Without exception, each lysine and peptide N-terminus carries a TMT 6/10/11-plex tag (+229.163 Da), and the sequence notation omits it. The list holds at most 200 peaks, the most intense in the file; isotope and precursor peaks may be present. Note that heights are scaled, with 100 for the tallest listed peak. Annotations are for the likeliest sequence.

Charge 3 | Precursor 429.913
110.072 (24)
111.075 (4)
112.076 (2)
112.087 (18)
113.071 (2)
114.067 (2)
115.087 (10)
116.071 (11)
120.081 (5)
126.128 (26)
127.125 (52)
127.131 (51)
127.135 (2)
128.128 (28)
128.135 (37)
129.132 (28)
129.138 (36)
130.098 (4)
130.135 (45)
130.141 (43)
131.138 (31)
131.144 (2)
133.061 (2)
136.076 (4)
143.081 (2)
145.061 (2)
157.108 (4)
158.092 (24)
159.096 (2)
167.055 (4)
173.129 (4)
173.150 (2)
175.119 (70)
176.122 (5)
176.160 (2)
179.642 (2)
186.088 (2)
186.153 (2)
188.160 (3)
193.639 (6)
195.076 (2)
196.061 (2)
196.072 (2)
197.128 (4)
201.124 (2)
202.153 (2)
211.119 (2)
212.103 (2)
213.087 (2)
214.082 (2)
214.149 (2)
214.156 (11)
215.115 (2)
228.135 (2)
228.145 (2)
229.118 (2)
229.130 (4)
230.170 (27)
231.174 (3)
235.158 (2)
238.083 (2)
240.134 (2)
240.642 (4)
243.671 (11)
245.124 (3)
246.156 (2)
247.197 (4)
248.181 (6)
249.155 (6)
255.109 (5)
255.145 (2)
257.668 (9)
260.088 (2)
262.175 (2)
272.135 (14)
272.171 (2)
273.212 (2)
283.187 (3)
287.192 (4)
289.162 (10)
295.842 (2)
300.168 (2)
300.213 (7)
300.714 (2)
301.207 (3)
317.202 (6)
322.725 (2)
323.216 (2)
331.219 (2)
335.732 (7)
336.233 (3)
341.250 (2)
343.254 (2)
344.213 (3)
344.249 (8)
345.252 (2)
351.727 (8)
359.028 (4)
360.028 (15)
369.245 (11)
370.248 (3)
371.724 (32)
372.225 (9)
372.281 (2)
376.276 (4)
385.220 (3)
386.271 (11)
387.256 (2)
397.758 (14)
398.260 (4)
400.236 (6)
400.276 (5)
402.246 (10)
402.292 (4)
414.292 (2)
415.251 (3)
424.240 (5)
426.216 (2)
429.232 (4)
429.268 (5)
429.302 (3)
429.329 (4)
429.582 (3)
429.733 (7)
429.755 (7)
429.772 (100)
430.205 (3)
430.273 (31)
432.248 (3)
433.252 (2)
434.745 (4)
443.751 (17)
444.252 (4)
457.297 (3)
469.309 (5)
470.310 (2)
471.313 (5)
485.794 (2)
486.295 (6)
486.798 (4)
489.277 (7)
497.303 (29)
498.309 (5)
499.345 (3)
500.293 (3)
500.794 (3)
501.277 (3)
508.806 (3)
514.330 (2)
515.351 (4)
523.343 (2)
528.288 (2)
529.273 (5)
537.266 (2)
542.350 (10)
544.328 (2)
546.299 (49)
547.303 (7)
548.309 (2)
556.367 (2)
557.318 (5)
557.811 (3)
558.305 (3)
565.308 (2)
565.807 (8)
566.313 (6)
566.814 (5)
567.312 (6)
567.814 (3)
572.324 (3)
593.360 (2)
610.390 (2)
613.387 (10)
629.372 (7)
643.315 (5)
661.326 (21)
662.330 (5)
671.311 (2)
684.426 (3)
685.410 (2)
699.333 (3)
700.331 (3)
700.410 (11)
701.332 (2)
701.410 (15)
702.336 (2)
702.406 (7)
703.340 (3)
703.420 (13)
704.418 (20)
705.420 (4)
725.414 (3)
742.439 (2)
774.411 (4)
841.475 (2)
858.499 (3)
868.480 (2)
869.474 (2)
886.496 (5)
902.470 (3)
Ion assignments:
175.12,y1+ +R
289.16,y2+ +N
402.25,y3+ +L
489.28,y4+ +S
546.30,y5+ +G
661.33,y6+ +D
774.41,y7+ +I
902.47,y8+ +Q
386.27,b1+ +R
193.64,b1++
514.33,b2+ +Q
257.67,b2++
742.44,b4+ +ID
371.72,b4++
400.24,b5++ +G
886.50,b6+ +S
443.75,b6++
500.29,b7++ +L
557.32,b8++ +N
157.11,y1-H2O+
158.09,y1-NH3+
272.14,y2-NH3+
385.22,y3-NH3+
528.29,y5-H2O+
529.27,y5-NH3+
643.32,y6-H2O+
497.30,b2-NH3+
249.16,b2-NH3++
610.39,b3-NH3+
725.41,b4-NH3+
868.48,b6-H2O+
869.47,b6-NH3+
434.75,b6-H2O++
858.50,a6+
424.24,p-NH3+++
145.06,internal-GS
173.13,internal-SL-CO
201.12,internal-SL
228.14,internal-LN
229.12,internal-ID
260.09,internal-DGS
112.09,imm R-NH3
230.17,intact tag
126.13,tag reporter
127.13,tag reporter
127.13,tag reporter
127.14,tag reporter
128.13,tag reporter
128.14,tag reporter
129.13,tag reporter
129.14,tag reporter
130.14,tag reporter
130.14,tag reporter
131.14,tag reporter
131.14,tag reporter
159.10,y1-NH3+ iso1
176.12,y1+ iso1
231.17,intact tag iso1
372.23,b4++ iso1
444.25,b6++ iso1
498.31,b2-NH3+ iso1
500.79,b7++ iso1
547.30,y5+ iso1
548.31,y5+ iso2
557.81,b8++ iso1
558.31,b8++ iso2
662.33,y6+ iso1
Proposed peptide: RQIDGSLNR, high
Modifications: only the fixed ones; Monoisotopic mass: 1286.7258 Da; Bond coverage: 8 of 8; Observed mass: 1286.717 Da

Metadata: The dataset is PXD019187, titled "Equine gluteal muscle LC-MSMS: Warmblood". Sampled organism(s): Equus caballus. Experimental condition: strain: Warmblood; material: gluteus medius muscle; mixed groups: myofibrillar myopathy and control horses in one TMT10 set; extract: RIPA buffer protein extract, tryptic peptides. Digest: trypsin. Instrument of acquisition: Q Exactive HF.